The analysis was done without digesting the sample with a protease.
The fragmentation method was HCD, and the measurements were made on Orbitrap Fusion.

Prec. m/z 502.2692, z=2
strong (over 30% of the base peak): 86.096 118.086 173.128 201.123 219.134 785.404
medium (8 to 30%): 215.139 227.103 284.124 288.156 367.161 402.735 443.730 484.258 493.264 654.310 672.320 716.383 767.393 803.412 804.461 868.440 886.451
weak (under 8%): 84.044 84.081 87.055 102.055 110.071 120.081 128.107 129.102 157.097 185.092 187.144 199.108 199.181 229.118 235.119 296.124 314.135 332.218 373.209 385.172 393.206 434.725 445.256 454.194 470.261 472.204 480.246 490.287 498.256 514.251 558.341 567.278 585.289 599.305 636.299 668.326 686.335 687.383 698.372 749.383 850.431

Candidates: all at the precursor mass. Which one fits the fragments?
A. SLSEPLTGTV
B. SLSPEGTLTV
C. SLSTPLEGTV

B, i.e. SLSPEGTLTV. b and y ions matched to peaks: 10 for A, 12 for B and 8 for C.

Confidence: 99%
Fragment assignments:
  173.128 a2
  201.123 b2
  86.096 imm(L/I)
  219.134 y2
  118.086 y1
  785.404 b8
  716.383 y7
  886.451 b9
  767.393 b8-H2O
  288.156 b3
  493.264 precursor-H2O^2
  803.412 y8
  868.440 b9-H2O
  227.103 internal-PE
  284.124 internal-PEG
  672.320 b7
  654.310 b7-H2O
  215.139 internal-TL
  199.108 internal-PE-CO
  187.144 internal-TL-CO
  385.172 internal-PEGT
  698.372 y7-H2O
  514.251 b5
  490.287 y5
  185.092 internal-SP
  332.218 y3
  314.135 internal-SPE
  102.055 imm(E)
  84.044 imm(E-H2O)
  599.305 internal-PEGTLT
  157.097 internal-SP-CO
  498.256 internal-PEGTL
  373.209 internal-GTLT
  296.124 internal-SPE-H2O